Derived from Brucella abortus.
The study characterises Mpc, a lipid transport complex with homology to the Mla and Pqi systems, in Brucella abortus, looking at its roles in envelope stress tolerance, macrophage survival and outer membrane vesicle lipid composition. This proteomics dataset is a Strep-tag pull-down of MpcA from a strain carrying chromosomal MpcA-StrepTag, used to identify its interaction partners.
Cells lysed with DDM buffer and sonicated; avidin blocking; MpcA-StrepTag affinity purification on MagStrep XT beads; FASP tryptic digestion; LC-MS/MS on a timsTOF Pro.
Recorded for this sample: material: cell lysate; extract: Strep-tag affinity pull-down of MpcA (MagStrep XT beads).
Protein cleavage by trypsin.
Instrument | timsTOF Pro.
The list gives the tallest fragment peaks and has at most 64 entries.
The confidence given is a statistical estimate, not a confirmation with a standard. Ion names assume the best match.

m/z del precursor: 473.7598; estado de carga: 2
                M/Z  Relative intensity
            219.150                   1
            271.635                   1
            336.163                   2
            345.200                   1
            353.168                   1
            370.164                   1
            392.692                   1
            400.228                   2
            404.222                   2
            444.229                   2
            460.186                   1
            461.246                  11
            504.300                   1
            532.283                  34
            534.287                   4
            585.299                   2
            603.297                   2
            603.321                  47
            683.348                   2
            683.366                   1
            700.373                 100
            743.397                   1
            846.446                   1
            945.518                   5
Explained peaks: a2 = 219.150, y8++ = 400.228, y3 = 404.222, y4 = 461.246, y5 = 532.283, y6 = 603.321, y7-NH3 = 683.348, y7 = 700.373
Match: FVPAAGQTR, probability 0.99
Formula: C42H67N13O12
Intensity explained: 87%
Bonds covered: 6 of 8
Neutral mass: 945.505 Da
Order not shown by the fragments: Q7-R9